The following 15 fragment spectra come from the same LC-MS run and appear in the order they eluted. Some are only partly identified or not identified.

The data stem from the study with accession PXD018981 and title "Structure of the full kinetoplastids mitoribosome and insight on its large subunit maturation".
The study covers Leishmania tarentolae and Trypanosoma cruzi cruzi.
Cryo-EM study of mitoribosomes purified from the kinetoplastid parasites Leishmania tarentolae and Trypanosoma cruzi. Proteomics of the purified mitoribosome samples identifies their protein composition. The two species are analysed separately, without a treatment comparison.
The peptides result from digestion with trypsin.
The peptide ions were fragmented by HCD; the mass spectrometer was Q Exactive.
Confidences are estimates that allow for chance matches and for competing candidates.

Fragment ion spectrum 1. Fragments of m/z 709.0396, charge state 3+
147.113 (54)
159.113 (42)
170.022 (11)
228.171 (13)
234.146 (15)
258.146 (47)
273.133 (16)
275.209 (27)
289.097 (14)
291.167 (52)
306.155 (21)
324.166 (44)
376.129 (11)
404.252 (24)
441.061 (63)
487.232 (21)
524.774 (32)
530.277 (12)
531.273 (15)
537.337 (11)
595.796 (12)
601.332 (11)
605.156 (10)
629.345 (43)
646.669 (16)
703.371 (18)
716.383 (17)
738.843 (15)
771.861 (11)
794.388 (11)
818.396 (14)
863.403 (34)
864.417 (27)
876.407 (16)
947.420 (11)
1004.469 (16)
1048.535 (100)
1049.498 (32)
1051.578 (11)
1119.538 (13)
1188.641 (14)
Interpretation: SVHYLAHQHDQTGIYVKK with an M+1 precursor [0.90]
Calculated mass: 2123.0912 Da | Cleavages seen: 8 of 17 | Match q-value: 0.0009 | Source protein: DNA photolyase, putative (LtaPh_0903600, A0A640K9A1) | Observed mass: 2124.097 Da (M+1 peak)
Fragment assignments: y1 at 147.113 | a2 at 159.113 | y2 at 275.209 | b3-H2O at 306.155 | b3 at 324.166 | b4 at 487.232 | y4 at 537.337 | y16^3 at 646.669 | b14^2 at 794.388 | y9 at 1051.578 | y10 at 1188.641

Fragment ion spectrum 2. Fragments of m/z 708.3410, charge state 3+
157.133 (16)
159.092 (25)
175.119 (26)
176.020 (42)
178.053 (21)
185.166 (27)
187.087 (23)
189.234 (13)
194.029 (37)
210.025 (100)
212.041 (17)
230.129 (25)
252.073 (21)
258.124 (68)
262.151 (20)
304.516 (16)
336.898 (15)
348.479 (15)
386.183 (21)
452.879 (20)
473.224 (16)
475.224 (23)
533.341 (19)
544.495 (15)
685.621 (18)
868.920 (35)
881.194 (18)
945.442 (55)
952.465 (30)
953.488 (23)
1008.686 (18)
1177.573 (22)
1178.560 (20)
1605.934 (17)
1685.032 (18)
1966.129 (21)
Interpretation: AWQPPRDAPSAPSTNAGGEGR with an M+1 precursor [0.90]
Calculated mass: 2120.9988 Da | Cleavages seen: 5 of 20 | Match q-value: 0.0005 | Source protein: ATP-dependent RNA helicase (LtaPh_3625900, A0A640KU94) | Observed mass: 2122.001 Da (M+1 peak)
Fragment assignments: immonium W at 159.092 | y1 at 175.119 | a2 at 230.129 | b2 at 258.124 | b3 at 386.183 | y10^2 at 473.224 | y5 at 475.224 | y18^2 at 868.920 | y10 at 945.442 | b11 at 1177.573

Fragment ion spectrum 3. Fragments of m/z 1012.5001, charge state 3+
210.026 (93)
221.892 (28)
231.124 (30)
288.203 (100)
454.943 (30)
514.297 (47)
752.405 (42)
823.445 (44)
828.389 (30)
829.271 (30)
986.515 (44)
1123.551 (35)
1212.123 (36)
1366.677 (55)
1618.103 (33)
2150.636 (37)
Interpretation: RMAAHFNQTPQANSLAATHYAHTPELR with an M+2 precursor [0.70] / RMAAHFNQTPQAN[+0.9840]SLAATHYAHTPELR with an M+1 precursor [0.10]
Deamidation and a 13C precursor both add about 1 Da.
Observed mass: 3034.478 Da (M+2 peak)
Fragment assignments, taking the likeliest candidate: y2 at 288.203 | y4 at 514.297 | y6 at 752.405 | y7 at 823.445 | b7 at 828.389 | y8 at 986.515 | y9 at 1123.551 | y12 at 1366.677

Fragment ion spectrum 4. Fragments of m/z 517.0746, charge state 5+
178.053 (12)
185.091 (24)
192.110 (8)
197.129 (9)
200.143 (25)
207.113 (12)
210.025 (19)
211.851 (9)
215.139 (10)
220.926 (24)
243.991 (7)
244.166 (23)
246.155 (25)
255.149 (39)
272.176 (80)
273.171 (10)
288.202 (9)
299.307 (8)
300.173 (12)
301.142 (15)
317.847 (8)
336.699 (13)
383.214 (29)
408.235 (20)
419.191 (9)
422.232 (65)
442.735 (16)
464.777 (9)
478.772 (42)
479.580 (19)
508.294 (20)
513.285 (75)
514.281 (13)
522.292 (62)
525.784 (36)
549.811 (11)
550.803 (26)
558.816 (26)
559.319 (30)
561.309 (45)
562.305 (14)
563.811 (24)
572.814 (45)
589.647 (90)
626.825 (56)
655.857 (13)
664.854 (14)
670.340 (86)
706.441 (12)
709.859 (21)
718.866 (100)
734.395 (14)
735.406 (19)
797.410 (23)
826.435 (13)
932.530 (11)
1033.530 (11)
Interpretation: ARRPSGFALSTPSMAPRPVSMHAR with an M+1 precursor [0.99]
Calculated mass: 2579.3325 Da | Cleavages seen: 12 of 23 | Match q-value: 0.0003 | Source protein: Uncharacterized protein (LtaPh_2808600, A0A640KKI8) | Observed mass: 2580.337 Da (M+1 peak)
Fragment assignments: internal-PS at 185.091 | y3^2 at 192.110 | internal-PV at 197.129 | y2 at 246.155 | y5^2 at 301.142 | y3 at 383.214 | b8^2 at 422.232 | b9^2 at 478.772 | y13^3 at 479.580 | b10-H2O^2 at 513.285 | b10^2 at 522.292 | y9^2 at 525.784 | y10^2 at 561.309 | b11-H2O^2 at 563.811 | b11^2 at 572.814 | y11^2 at 626.825 | b13-H2O^2 at 655.857 | b13^2 at 664.854 | y12^2 at 670.340 | y13-H2O^2 at 709.859 | y13^2 at 718.866 | y7 at 797.410 | b8-NH3 at 826.435 | y9-NH3 at 1033.530

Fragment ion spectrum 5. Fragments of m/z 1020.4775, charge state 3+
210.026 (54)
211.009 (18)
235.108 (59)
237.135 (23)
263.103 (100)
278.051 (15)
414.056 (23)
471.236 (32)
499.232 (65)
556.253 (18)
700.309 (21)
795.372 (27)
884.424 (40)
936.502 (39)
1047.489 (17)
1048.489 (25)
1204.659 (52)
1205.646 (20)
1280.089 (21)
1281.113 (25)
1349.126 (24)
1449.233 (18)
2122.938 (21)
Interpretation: DFVHGGSIAYPHMQGSGGAHDSYAAAAARR with an M+2 precursor [0.60]
Observed mass: 3058.411 Da (M+2 peak)
Fragment assignments: a2 at 235.108 | internal-VH at 237.135 | b2 at 263.103 | a4 at 471.236 | b4 at 499.232 | b5 at 556.253 | b7 at 700.309 | b8-H2O at 795.372 | b9 at 884.424 | y9 at 936.502 | b10 at 1047.489 | b10 M+1 at 1048.489 | y26^2 at 1280.089

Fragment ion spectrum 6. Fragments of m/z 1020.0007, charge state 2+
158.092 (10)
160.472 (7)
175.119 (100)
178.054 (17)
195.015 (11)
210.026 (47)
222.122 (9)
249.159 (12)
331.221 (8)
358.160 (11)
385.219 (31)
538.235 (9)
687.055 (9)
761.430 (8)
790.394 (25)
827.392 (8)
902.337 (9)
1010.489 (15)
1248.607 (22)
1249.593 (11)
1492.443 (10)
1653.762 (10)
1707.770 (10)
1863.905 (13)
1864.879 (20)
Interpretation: RLDAYGNPFVDMQAERR with an M+1 precursor [0.75]
Observed mass: 2037.987 Da (M+1 peak)
Fragment assignments: y1-NH3 at 158.092 | y1 at 175.119 | y2 at 331.221 | b3 at 385.219 | b7 at 790.394 | y14^2 at 827.392 | prec-H2O^2 at 1010.489 | b11 at 1248.607 | y14 at 1653.762 | b15 at 1707.770 | b16 at 1863.905 | y16-NH3 at 1864.879

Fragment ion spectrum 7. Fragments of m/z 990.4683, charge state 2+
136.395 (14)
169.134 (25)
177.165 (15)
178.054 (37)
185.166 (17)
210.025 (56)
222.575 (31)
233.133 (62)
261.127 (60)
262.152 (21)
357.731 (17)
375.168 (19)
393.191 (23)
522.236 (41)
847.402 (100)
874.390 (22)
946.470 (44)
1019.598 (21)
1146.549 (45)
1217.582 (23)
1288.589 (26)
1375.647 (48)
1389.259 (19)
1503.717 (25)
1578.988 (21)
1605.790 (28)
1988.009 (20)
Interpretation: M[+15.9949]LNTGASAAAEVPLDEMSR with an M+1 precursor [0.99]
Calculated mass: 1977.9136 Da | Cleavages seen: 11 of 18 | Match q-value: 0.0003 | Source protein: Uncharacterized protein (LtaPh_1708400, A0A640KF08) | Observed mass: 1978.922 Da (M+1 peak)
Fragment assignments: a2 at 233.133 | b2 at 261.127 | y2 at 262.152 | b3 at 375.168 | y3 at 393.191 | y4 at 522.236 | y7 at 847.402 | y8 at 946.470 | y10 at 1146.549 | y11 at 1217.582 | y13 at 1375.647 | y15 at 1503.717

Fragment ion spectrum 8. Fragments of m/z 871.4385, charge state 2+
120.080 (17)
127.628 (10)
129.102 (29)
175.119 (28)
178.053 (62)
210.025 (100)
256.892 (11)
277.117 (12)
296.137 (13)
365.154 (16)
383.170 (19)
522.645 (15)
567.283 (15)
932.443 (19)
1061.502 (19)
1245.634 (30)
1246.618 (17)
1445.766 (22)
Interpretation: GTHSLALELAQQMADR with an M+1 precursor [0.90]
Calculated mass: 1739.8625 Da | Cleavages seen: 6 of 15 | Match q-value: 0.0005 | Source protein: Mitochondrial RNA binding complex 1 subunit (LtaPh_1615700, A0A640KEJ1) | Observed mass: 1740.862 Da (M+1 peak)
Fragment assignments: y1 at 175.119 | b3 at 296.137 | b4-H2O at 365.154 | b4 at 383.170 | b6 at 567.283 | y9 at 1061.502 | y11 at 1245.634 | y13 at 1445.766

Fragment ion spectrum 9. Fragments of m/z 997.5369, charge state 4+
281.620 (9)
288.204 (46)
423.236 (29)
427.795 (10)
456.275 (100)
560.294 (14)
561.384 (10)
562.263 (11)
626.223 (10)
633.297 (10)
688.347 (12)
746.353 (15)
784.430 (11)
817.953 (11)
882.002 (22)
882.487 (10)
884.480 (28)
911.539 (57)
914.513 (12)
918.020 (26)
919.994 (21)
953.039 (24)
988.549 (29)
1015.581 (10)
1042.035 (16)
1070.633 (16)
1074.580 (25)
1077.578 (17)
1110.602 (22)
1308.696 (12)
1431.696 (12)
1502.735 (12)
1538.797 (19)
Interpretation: TALHHQLLRPAVTEEAAGDAAAGAPVVALEDPRLQELR with an M+1 precursor [0.90]
Calculated mass: 3985.1134 Da | Cleavages seen: 14 of 37 | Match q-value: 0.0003 | Source protein: Uncharacterized protein (LtaPh_1503300, A0A640KHI2) | Observed mass: 3986.118 Da (M+1 peak)
Fragment assignments: y2 at 288.204 | b4 at 423.236 | y7^2 at 456.275 | b5 at 560.294 | b6 at 688.347 | b14^2 at 784.430 | y14^2 at 817.953 | y16^2 at 882.002 | b16^2 at 884.480 | y7 at 911.539 | b8 at 914.513 | b17^2 at 919.994 | y18^2 at 953.039 | y19^2 at 988.549 | b9 at 1070.633 | y21^2 at 1074.580

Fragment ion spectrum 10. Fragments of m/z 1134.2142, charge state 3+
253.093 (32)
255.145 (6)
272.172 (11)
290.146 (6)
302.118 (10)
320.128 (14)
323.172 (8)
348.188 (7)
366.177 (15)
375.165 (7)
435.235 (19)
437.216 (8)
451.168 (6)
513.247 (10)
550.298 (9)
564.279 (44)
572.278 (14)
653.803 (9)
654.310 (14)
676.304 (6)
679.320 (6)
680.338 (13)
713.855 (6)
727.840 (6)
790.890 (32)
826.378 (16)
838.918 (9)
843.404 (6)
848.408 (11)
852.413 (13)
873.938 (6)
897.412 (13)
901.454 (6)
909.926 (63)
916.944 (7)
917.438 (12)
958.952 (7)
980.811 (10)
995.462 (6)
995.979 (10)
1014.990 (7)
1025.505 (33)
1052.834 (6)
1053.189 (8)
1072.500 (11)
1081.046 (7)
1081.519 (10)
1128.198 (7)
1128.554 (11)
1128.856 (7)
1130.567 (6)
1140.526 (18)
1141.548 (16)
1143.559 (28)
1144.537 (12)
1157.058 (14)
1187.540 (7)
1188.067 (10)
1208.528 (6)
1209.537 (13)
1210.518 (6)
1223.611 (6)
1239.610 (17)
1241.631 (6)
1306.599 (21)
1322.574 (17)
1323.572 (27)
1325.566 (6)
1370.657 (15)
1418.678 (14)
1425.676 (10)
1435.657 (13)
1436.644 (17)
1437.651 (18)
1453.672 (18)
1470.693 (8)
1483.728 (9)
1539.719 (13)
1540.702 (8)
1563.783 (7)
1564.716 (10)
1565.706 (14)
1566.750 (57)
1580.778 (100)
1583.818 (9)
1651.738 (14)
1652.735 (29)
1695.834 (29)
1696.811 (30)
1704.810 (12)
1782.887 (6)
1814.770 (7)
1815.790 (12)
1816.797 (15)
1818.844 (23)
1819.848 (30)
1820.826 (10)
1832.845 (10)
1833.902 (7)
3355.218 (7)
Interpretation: AGDTDSRQQLAYFLHDPLMVDKAFDEYPR with an M+2 precursor [0.99]
Calculated mass: 3397.6037 Da | Cleavages seen: 17 of 28 | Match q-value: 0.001 | Source protein: 50s ribosomal protein L17, putative (LtaPh_1601600, A0A640KIQ7) | Observed mass: 3399.621 Da (M+2 peak)
Fragment assignments: internal-HD at 253.093 | y2-NH3 at 255.145 | y2 at 272.172 | internal-LHD at 366.177 | y3 at 435.235 | y8^2 at 513.247 | y4 at 564.279 | b11^2 at 572.278 | b12^2 at 653.803 | b12^2 M+1 at 654.310 | y13^2 at 790.890 | y6 at 826.378 | b15-H2O^2 at 843.404 | y14^2 at 848.408 | b15^2 at 852.413 | y7 at 897.412 | b16^2 at 909.926 | y15^2 at 916.944 | y15^2 M+1 at 917.438 | b18^2 at 1014.990 | y8 at 1025.505 | b10 at 1072.500 | y18^2 at 1128.554 | y9 at 1140.526 | b11 at 1143.559 | b21^2 at 1187.540 | y10 at 1239.610 | b12 at 1306.599 | y11 at 1370.657 | a13 at 1425.676 | b13-H2O at 1435.657 | b13-NH3 at 1436.644 | b13-NH3 M+1 at 1437.651 | b13 at 1453.672 | y12 at 1483.728 | b14 at 1566.750 | y13 at 1580.778 | y14 at 1695.834 | b16 at 1818.844 | b16 M+1 at 1819.848 | y15 at 1832.845

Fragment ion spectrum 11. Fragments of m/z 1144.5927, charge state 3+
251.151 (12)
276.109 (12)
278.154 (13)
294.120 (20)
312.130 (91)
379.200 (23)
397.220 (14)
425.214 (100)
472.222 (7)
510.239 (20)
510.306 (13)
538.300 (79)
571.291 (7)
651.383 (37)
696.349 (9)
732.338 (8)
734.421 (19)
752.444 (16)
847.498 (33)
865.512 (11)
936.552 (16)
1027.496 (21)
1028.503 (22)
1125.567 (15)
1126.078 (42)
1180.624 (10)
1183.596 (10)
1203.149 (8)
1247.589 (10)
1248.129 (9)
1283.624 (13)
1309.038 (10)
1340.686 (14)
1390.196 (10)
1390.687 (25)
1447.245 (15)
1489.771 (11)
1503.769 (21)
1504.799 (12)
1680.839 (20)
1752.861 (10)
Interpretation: SSHLLLTLAEDPEMVLPDRTAIPYASVMTMK with an M+2 precursor [0.90]
Calculated mass: 3428.7394 Da | Cleavages seen: 14 of 30 | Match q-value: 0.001 | Source protein: Ribosomal protein L22p/L17e (LtaPh_2208300, A0A640KFR6) | Observed mass: 3430.756 Da (M+2 peak)
Fragment assignments: internal-HL at 251.151 | y2 at 278.154 | b3-H2O at 294.120 | b3 at 312.130 | y3 at 379.200 | a4 at 397.220 | b4 at 425.214 | y4 at 510.239 | a5 at 510.306 | b5 at 538.300 | b6 at 651.383 | y6 at 696.349 | b7-H2O at 734.421 | b7 at 752.444 | b8-H2O at 847.498 | b8 at 865.512 | b9 at 936.552 | y9 at 1027.496 | y9 M+1 at 1028.503 | y20^2 at 1125.567 | y20^2 M+1 at 1126.078 | b11 at 1180.624 | y22^2 at 1247.589 | y25^2 at 1390.196 | y25^2 M+1 at 1390.687 | y15 at 1680.839

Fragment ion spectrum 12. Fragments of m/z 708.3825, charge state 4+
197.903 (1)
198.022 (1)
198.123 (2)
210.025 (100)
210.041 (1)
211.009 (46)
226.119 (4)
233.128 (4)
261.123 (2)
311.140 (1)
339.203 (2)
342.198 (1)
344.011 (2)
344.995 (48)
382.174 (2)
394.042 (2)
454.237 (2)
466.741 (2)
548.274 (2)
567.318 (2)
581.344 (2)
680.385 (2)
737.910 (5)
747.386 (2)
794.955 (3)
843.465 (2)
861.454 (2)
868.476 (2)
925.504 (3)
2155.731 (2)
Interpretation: YPQIDLIHDFLGLNVVSGYRPSLGR with an M+1 precursor [0.60]
Observed mass: 2829.501 Da (M+1 peak)
Fragment assignments: a2 at 233.128 | b2 at 261.123 | b9^2 at 548.274 | y14^2 at 737.910 | b7 at 843.465 | b15-NH3^2 at 861.454 | y17^2 at 925.504

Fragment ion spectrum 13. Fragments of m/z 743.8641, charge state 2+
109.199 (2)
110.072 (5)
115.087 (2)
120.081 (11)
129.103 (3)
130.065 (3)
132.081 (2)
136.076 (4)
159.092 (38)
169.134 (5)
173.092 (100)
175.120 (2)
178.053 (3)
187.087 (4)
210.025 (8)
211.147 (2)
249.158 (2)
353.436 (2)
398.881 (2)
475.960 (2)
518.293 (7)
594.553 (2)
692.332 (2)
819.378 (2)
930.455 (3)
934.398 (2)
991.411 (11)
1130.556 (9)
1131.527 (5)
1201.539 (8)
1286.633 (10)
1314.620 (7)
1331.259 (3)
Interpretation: LGWPVDADDPLIPG and a sodium ion in place of a proton (+21.982 Da), position not fixed by the fragments [0.40]
Observed mass: 1485.714 Da
Fragment assignments: immonium W at 159.092 | y2 at 173.092 | y8 at 819.378 | y9 at 934.398 | b9 at 991.411 | y11 at 1130.556 | b11 at 1201.539 | a12 at 1286.633 | b12 at 1314.620

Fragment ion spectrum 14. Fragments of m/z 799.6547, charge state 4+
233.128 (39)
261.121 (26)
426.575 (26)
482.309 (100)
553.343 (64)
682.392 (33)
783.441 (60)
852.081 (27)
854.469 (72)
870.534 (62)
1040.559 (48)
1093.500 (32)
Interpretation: VGPYVSGAQTTPYFSAADDLLWATEAPLPR with an M+2 precursor [0.60]
Observed mass: 3194.590 Da (M+2 peak)
Fragment assignments: y4 at 482.309 | y5 at 553.343 | y6 at 682.392 | y7 at 783.441 | y8 at 854.469 | y9 at 1040.559

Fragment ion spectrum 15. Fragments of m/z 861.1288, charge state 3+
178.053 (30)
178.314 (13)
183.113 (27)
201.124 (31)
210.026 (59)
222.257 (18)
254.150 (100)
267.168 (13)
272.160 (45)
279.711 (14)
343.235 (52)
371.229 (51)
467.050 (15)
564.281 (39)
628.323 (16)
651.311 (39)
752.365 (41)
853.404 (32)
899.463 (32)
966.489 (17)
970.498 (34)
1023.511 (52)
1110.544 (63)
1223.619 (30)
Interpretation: VTAVPGASALM[+15.9949]SALAISGLTTSPYER with an M+2 precursor [0.90]
Calculated mass: 2578.3313 Da | Cleavages seen: 11 of 25 | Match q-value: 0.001 | Source protein: Tetrapyrrole methylase domain-containing protein (LtaPh_3533900, A0A640KTB4) | Observed mass: 2580.365 Da (M+2 peak)
Fragment assignments: b2-H2O at 183.113 | b2 at 201.124 | b3-H2O at 254.150 | b3 at 272.160 | a4 at 343.235 | b4 at 371.229 | y4 at 564.281 | y5 at 651.311 | y6 at 752.365 | y7 at 853.404 | y8 at 966.489 | y9 at 1023.511 | y10 at 1110.544 | y11 at 1223.619